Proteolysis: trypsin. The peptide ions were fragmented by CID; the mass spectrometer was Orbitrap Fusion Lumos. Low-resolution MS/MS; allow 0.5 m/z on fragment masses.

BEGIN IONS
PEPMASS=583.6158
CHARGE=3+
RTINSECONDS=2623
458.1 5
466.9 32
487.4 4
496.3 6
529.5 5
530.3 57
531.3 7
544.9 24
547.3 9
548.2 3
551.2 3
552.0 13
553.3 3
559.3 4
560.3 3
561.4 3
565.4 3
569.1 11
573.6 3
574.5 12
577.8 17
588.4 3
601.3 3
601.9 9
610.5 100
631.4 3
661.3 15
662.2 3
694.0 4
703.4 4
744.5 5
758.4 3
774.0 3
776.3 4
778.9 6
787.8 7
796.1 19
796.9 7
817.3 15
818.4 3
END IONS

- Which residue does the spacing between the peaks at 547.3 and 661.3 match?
  Taking the difference yields 114.0, in agreement with asparagine (N), residue mass 114.0.

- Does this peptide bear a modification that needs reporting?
  Yes: a TMT 6/10/11-plex tag on the N-terminus.

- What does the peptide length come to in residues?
  Residues: 14.

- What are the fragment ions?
  y8^2+	466.9
b3	530.3
b3 M+1	531.3
b8^2+	544.9
y5	547.3
y5 M+1	548.2
parent-H2O^3+	577.8
b9^2+	601.9
y11^2+	610.5
b4	631.4
y6	661.3
y6 M+1	662.2
y13^2+	703.4
y7	776.3
b13^2+	787.8
b6	817.3
b6 M+1	818.4

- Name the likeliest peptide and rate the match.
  {"[TMT6plex]-NADTADRDNPSTSR": 0.99}

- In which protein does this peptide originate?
  UDP-N-acetylhexosamine pyrophosphorylase-like protein 1 (Uap1l1, B5DEH4), residues 411 to 424; it is shared, with other genes numbering 1.

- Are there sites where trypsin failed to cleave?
  1 left uncut: after R7.

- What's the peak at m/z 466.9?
  m/z 466.9 is identified as y8^2+, representing the last 8 residues (RDNPSTSR), charge 2+.